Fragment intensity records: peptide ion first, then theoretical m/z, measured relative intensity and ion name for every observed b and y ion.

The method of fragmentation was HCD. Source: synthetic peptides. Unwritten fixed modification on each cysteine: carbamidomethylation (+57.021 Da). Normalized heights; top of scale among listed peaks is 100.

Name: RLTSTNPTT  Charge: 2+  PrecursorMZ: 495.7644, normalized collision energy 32
120.066 Th, 4 = y1
221.113 Th, 3 = y2
270.192 Th, 1 = b2
318.166 Th, 10 = y3
371.240 Th, 2 = b3
385.711 Th, 1 = b7++
436.235 Th, 2 = b8++
458.272 Th, 3 = b4
559.320 Th, 10 = b5
673.363 Th, 100 = b6
871.463 Th, 3 = b8

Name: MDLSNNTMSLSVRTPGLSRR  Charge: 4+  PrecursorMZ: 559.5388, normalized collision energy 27
175.119 Th, 3 = y1
247.075 Th, 41 = b2
360.159 Th, 4 = b3
487.277 Th, 5 = y13+++
520.959 Th, 4 = y14+++
564.833 Th, 3 = y10++
596.988 Th, 42 = y16+++
625.999 Th, 100 = y17+++
663.693 Th, 66 = y18+++
664.891 Th, 12 = y12++
702.036 Th, 77 = y19+++
730.412 Th, 17 = y13++
780.936 Th, 8 = y14++
837.957 Th, 4 = y15++
938.495 Th, 5 = y17++

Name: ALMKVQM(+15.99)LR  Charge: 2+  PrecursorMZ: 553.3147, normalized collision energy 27
175.119 Th, 11 = y1
185.128 Th, 36 = b2
288.203 Th, 6 = y2
316.169 Th, 8 = b3
395.734 Th, 44 = y6++
435.238 Th, 7 = y3
444.264 Th, 6 = b4
461.254 Th, 100 = y7++
517.796 Th, 17 = y8++
543.332 Th, 20 = b5
563.297 Th, 49 = y4
662.365 Th, 74 = y5
671.391 Th, 5 = b6
790.460 Th, 35 = y6
921.501 Th, 32 = y7
931.510 Th, 3 = b8

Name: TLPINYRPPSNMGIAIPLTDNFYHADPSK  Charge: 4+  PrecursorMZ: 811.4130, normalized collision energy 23
147.113 Th, 10 = y1
215.139 Th, 35 = b2
312.192 Th, 9 = b3
331.198 Th, 58 = y3
502.240 Th, 9 = y13+++
517.262 Th, 5 = y5
539.319 Th, 3 = b5
539.751 Th, 7 = y9++
597.265 Th, 3 = y10++
647.789 Th, 6 = y11++
654.321 Th, 10 = y6
721.366 Th, 7 = b13++
752.857 Th, 100 = y13++
795.723 Th, 6 = y22+++
809.399 Th, 15 = y14++
813.427 Th, 4 = b15++
817.384 Th, 6 = y7
844.918 Th, 8 = y15++
847.757 Th, 8 = y23+++
901.460 Th, 7 = y16++
902.111 Th, 8 = y24+++
929.970 Th, 9 = y17++
940.125 Th, 27 = y25+++
964.452 Th, 3 = y8
977.820 Th, 9 = y26+++
1010.171 Th, 24 = y27+++
1052.512 Th, 3 = y19++
1078.495 Th, 7 = y9
1193.522 Th, 6 = y10
1294.570 Th, 6 = y11
1504.707 Th, 31 = y13

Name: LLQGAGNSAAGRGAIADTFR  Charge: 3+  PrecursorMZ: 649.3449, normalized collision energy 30
175.119 Th, 5 = y1
227.175 Th, 17 = b2
322.187 Th, 1 = y2
355.234 Th, 7 = b3
361.695 Th, 1 = y6++
397.214 Th, 1 = y7++
412.255 Th, 2 = b4
423.235 Th, 17 = y3
483.293 Th, 1 = b5
503.775 Th, 1 = y9++
532.286 Th, 5 = y10++
538.262 Th, 2 = y4
567.804 Th, 8 = y11++
603.323 Th, 8 = y12++
609.299 Th, 5 = y5
646.839 Th, 13 = y13++
703.860 Th, 7 = y14++
722.383 Th, 2 = y6
732.371 Th, 33 = y15++
767.890 Th, 17 = y16++
793.420 Th, 1 = y7
796.400 Th, 100 = y17++
850.442 Th, 3 = y8
860.430 Th, 65 = y18++
916.972 Th, 6 = y19++

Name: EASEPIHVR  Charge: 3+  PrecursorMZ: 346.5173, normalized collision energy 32
175.119 Th, 32 = y1
201.087 Th, 1 = b2
206.127 Th, 24 = y3++
262.669 Th, 7 = y4++
274.187 Th, 26 = y2
311.195 Th, 41 = y5++
411.246 Th, 100 = y3
524.330 Th, 40 = y4
621.383 Th, 76 = y5
750.426 Th, 1 = y6